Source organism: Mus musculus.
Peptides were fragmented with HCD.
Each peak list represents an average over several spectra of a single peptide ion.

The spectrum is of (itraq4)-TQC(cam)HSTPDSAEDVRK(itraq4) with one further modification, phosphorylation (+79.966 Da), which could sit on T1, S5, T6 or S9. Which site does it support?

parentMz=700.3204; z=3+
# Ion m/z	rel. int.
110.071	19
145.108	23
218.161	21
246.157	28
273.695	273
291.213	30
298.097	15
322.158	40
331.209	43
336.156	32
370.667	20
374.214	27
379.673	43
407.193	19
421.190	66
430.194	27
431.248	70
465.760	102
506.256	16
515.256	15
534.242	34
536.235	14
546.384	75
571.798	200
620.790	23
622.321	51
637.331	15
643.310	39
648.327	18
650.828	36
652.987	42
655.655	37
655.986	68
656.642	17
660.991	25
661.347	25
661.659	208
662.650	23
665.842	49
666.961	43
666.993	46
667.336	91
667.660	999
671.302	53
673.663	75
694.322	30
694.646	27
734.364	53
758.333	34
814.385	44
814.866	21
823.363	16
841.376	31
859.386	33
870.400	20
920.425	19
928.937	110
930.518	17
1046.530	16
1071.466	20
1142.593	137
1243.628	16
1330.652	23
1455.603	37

b6++ at 430.194, y9++ at 620.790 and b6 at 859.386 can be explained by S9 but not by T6. For b5++ at 379.673, b5 at 758.333 and b6 at 859.386, S9 gives a match and placement on S5 gives none. A fit to b5++ at 379.673, b3 at 534.242 and b4 at 671.302 is obtained with S9 and not with T1. The modified residue is S9: (itraq4)-TQC(cam)HSTPDS(ph)AEDVRK(itraq4).

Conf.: very strong
Annotation: 110.071 -> immonium H, 145.108 -> cleaved tag, 218.161 -> a1, 246.157 -> b1, 273.695 -> y3++, 291.213 -> y1, 298.097 -> int. C(cam)H, 331.209 -> y4++, 336.156 -> b4++, 370.667 -> b5-H2O++, 374.214 -> b2, 379.673 -> b5++, 421.190 -> b6-H2O++, 430.194 -> b6++, 431.248 -> y6++, 465.760 -> y7-H3PO4++, 506.256 -> a3, 534.242 -> b3, 536.235 -> b8++, 546.384 -> y3, 571.798 -> y9-H3PO4++, 620.790 -> y9++, 622.321 -> y10-H3PO4++, 643.310 -> a4, 665.842 -> y11-H3PO4++, 667.660 -> precursor-H3PO4+++, 671.302 -> b4, 694.322 -> precursor-H2O+++, 694.646 -> precursor-NH3+++, 734.364 -> y12-H3PO4++, 758.333 -> b5, 814.385 -> y13-H3PO4++, 841.376 -> b6-H2O, 859.386 -> b6, 930.518 -> y7-H3PO4, 1071.466 -> b8, 1142.593 -> y9-H3PO4, 1243.628 -> y10-H3PO4, 1330.652 -> y11-H3PO4, 1455.603 -> b12-H3PO4